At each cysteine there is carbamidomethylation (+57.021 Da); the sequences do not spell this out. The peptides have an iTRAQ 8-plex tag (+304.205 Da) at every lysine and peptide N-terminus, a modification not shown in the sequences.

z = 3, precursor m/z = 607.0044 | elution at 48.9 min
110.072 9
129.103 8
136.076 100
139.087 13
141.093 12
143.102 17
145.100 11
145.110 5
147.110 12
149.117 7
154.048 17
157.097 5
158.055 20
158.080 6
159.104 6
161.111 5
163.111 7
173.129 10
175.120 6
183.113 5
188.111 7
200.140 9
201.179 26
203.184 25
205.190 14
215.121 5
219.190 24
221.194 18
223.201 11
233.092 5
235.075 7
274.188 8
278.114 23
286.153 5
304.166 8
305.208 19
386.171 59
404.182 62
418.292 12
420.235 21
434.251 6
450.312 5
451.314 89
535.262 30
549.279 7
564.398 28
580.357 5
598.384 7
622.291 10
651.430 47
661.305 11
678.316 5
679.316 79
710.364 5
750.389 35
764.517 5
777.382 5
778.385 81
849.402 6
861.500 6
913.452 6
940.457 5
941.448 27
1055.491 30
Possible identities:
1. DDSGVYNISLK: 99%
Monoisotopic mass: 1817.9985 Da; Error: -3.9 ppm; Explained intensity: 54%; Backbone bonds with an ion: 10 of 10; Order not shown by the fragments: none
Explained peaks:
* 129.10 = GV-28 internal
* 136.08 = immonium Y
* 157.10 = GV internal
* 274.19 = y_2-17^2
* 278.11 = YN internal
* 420.24 = b_1
* 451.31 = y_1
* 535.26 = b_2
* 564.40 = y_2
* 622.29 = b_3
* 651.43 = y_3
* 661.31 = b_4-18
* 679.32 = b_4
* 750.39 = a_5
* 764.52 = y_4
* 778.39 = b_5
* 913.45 = a_6
* 941.45 = b_6
* 1055.49 = b_7

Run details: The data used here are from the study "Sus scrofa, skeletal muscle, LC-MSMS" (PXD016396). The sample originates from Sus scrofa domesticus. Digestion protease: trypsin. Which instrument and fragmentation? Orbitrap Fusion and HCD.